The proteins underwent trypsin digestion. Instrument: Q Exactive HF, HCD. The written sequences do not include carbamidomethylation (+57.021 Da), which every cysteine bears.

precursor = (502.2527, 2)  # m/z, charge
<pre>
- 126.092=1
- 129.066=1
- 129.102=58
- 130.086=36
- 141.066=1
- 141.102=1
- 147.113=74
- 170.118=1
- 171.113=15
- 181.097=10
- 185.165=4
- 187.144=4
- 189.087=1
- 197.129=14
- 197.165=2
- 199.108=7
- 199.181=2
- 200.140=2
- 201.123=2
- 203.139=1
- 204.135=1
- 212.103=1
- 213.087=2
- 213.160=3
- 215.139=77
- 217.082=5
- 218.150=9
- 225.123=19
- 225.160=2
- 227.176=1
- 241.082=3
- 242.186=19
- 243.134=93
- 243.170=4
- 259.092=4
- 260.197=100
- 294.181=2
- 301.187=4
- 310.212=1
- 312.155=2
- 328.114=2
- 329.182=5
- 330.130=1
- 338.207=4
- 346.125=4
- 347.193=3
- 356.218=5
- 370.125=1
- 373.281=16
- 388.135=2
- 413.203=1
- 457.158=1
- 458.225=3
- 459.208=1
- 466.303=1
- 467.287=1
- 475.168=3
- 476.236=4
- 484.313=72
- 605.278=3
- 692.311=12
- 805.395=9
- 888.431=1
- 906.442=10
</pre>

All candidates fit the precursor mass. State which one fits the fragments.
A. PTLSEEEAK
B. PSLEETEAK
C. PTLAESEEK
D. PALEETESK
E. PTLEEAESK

A
Match counts for b and y ions: 9 for A, 4 for B, 5 for C, 2 for D and 5 for E.

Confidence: 99%
Peaks accounted for:
* 129.102 = y1-18
* 130.086 = y1-17
* 147.113 = y1
* 171.113 = a2
* 181.097 = b2-18
* 199.108 = b2
* 200.140 = y2-18
* 201.123 = y2-17
* 218.150 = y2
* 294.181 = b3-18
* 328.114 = internal SEE-18
* 329.182 = y3-18
* 330.130 = internal EEA
* 346.125 = internal SEE
* 347.193 = y3
* 370.125 = internal EEE-18
* 388.135 = internal EEE
* 458.225 = y4-18
* 459.208 = y4-17
* 475.168 = internal SEEE
* 476.236 = y4
* 605.278 = y5
* 692.311 = y6
* 805.395 = y7
* 888.431 = y8-18
* 906.442 = y8